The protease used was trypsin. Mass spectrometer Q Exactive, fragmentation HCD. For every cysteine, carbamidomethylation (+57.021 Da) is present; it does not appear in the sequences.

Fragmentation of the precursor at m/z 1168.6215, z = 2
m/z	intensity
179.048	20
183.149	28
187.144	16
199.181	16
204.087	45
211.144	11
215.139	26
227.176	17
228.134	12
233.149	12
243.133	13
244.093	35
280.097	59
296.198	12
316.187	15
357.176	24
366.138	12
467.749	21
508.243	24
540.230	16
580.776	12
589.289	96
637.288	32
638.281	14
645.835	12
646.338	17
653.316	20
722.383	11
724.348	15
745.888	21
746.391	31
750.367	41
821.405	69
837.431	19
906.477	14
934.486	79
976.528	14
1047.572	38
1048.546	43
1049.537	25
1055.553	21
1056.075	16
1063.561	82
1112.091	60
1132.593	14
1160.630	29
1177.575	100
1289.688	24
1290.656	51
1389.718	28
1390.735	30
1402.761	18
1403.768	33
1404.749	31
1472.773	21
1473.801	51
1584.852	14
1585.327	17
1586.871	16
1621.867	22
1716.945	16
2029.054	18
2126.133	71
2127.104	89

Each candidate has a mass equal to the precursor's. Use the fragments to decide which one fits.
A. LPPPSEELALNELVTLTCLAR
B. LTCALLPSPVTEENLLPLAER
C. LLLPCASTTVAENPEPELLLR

It's A: LPPPSEELALNELVTLTCLAR.

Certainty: 90%
Annotated peaks: 1063.56: y19 2+; 934.49: b9; 2126.13: y19; 1112.09: y20 2+; 1473.80: y13; 1290.66: b12; 750.37: b7; 1047.57: b10; 183.15: a2; 357.18: internal LNE; 1289.69: y11; 508.24: internal PPPSE; 653.32: internal PPSEEL; 1402.76: y12; 2029.05: y18; 1586.87: y14; 540.23: internal PPSEE; 1716.95: b16; 316.19: internal TLT; 211.14: b2